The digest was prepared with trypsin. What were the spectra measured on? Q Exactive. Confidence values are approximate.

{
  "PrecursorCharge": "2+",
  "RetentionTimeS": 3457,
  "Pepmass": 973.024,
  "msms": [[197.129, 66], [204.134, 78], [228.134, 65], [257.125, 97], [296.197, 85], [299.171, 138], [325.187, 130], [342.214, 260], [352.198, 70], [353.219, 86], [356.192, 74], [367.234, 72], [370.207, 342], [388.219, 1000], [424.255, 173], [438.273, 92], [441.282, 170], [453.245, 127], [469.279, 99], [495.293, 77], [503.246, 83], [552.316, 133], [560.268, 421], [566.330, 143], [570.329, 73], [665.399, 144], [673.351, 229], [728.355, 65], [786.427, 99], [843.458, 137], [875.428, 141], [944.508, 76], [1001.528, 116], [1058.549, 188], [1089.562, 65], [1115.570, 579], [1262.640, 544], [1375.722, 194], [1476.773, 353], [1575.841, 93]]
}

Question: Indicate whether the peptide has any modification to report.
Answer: No.

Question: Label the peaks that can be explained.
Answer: 204.134 (y(2)), 228.134 (internal-GLG), 299.171 (b(4)), 342.214 (a(5)), 352.198 (b(5)-H2O), 370.207 (b(5)), 388.219 (y(4)), 441.282 (a(6)), 469.279 (b(6)), 503.246 (y(5)), 552.316 (b(7)-H2O), 560.268 (y(6)), 570.329 (b(7)), 665.399 (b(8)-H2O), 673.351 (y(7)), 843.458 (y(9)), 1058.549 (y(12)), 1115.570 (y(13)), 1262.640 (y(14)), 1375.722 (y(15)), 1476.773 (y(16)), 1575.841 (y(17))

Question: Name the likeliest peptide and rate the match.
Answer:
#1 AGLGAVTLFGGGTGLIGDPSGK, high, 99%

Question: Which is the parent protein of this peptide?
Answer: Tyrosine--tRNA ligase (tyrS, Q0RCE1), residues 63 to 84.

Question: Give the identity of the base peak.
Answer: Ion: y(4). m/z: 388.219. Corresponds to the last 4 residues (PSGK), charge 1+.

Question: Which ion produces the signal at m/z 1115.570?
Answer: Peak m/z 1115.570 -> y(13): the last 13 residues (GGGTGLIGDPSGK), charge 1+.

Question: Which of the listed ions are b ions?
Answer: b4, b5, b6 and b7.